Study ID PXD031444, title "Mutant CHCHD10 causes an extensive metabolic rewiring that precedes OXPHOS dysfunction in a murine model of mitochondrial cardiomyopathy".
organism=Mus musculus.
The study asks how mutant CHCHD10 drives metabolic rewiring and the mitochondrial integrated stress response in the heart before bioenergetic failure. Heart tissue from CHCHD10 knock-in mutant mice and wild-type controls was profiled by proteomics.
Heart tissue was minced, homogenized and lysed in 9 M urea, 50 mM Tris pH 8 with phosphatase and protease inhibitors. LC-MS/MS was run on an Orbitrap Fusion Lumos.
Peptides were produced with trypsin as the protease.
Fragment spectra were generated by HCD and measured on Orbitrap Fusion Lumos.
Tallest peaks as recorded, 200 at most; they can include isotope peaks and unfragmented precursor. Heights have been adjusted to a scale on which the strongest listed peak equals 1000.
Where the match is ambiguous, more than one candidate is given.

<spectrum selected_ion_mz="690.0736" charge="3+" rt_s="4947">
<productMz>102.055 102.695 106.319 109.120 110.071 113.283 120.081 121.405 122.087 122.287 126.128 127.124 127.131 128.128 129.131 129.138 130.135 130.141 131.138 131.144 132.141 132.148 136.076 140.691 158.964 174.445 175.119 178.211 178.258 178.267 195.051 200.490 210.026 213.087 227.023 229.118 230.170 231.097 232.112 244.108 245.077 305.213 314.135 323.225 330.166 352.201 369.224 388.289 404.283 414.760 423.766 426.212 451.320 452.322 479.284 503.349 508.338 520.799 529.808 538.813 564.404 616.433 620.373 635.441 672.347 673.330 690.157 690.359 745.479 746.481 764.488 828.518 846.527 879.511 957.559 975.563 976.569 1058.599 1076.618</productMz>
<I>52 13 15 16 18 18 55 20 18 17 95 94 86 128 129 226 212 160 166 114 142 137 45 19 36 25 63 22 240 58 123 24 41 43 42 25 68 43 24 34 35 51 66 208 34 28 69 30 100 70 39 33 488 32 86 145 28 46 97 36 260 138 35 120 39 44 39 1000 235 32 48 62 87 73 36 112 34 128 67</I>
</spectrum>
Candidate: [TMTpro]-VVLETETLDEAIK[TMTpro]
How sure: 0.99
Elemental formula: C80[13C]14H160N16[15N]4O30
Precursor mass error: +1.4 ppm
Intensity explained: 58%
Backbone bonds with an ion: 12 of 12
Protein's organism: Mus musculus
Specificity: one end was not made by the enzyme
Order taken from the database: none
Peaks accounted for:
102.055 → immonium E
126.128 → reporter ion
127.124 → reporter ion
127.131 → reporter ion
128.128 → reporter ion
129.131 → reporter ion
129.138 → reporter ion
130.135 → reporter ion
130.141 → reporter ion
131.138 → reporter ion
131.144 → reporter ion
132.141 → reporter ion
132.148 → reporter ion
213.087 → int ET-H2O
229.118 → int LD
231.097 → int ET
245.077 → int DE
305.213 → tag ion
330.166 → int TLD
404.283 → b1
451.320 → y1
452.322 → y1 isotope
503.349 → b2
538.813 → y7-NH3++
564.404 → y2
616.433 → b3
635.441 → y3
745.479 → b4
746.481 → b4 isotope
764.488 → y4
828.518 → b5-H2O
846.527 → b5
879.511 → y5
957.559 → b6-H2O
975.563 → b6
976.569 → b6 isotope
1058.599 → b7-H2O
1076.618 → b7